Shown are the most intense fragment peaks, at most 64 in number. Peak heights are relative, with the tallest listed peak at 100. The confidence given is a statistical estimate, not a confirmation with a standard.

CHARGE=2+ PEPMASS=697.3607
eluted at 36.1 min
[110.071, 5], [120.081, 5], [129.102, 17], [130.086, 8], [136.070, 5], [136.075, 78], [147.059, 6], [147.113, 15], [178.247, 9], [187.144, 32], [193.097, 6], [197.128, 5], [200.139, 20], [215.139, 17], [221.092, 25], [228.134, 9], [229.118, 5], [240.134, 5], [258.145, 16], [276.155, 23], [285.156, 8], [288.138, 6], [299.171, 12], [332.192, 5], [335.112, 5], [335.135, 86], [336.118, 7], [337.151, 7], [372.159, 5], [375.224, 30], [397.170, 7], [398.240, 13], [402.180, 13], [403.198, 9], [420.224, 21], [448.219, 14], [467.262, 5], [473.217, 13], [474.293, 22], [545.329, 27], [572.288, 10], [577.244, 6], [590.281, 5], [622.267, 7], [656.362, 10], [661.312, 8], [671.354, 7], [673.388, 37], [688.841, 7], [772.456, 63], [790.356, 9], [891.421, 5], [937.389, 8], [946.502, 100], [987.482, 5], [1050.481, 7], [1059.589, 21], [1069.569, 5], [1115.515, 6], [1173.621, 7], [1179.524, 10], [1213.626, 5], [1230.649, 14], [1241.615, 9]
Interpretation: YGNLC[+71.0371]VQAVVEK 90%
Monoisotopic mass: 1392.7071 Da
Mass error: -0.2 ppm
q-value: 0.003
Observed mass: 1392.707 Da
Ion assignments: 129.10 y1-H2O, 130.09 y1-NH3, 136.08 immonium Y, 147.11 y1, 193.10 a2, 200.14 int. NL-CO, 221.09 b2, 228.13 int. NL, 229.12 int. VE, 258.15 y2-H2O, 276.16 y2, 285.16 int. GNL, 288.14 int. LC[+71.0371], 299.17 int. VQA, 335.14 b3, 375.22 y3, 398.24 int. VQAV, 402.18 int. NLC[+71.0371], 420.22 a4, 448.22 b4, 473.22 int. C[+71.0371]VQA, 474.29 y4, 545.33 y5, 622.27 b5, 656.36 y6-NH3, 673.39 y6, 688.84 precursor-NH3²⁺, 772.46 y7, 946.50 y8, 1059.59 y9, 1173.62 y10, 1213.63 y11-NH3, 1230.65 y11

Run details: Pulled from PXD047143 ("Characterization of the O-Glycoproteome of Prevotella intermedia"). Organism of origin: Prevotella intermedia ATCC 25611 = DSM 20706. The sample: strain: ATCC 25611. The proteins were cleaved with trypsin. The experiment used Orbitrap Fusion Lumos as its mass spectrometer.